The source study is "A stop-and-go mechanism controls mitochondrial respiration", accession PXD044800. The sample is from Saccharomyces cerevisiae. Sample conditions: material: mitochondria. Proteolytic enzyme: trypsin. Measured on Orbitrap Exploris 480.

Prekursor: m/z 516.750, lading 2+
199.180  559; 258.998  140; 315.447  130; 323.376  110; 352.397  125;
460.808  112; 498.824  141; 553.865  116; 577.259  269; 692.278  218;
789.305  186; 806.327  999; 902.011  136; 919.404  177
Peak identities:
y5	577.259
y6	692.278
y7	806.327
y8	919.404
y7-NH3	789.305
a2	199.180
First choice: LLNDDEASR 0.95
Modifications: none | Molecular formula: C41H69N13O18 | Calculated mass: 1031.4884 Da | Explained intensity: 70% | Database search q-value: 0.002 | Observed mass: 1031.485 Da | Residues whose order the peaks leave open: D5-R9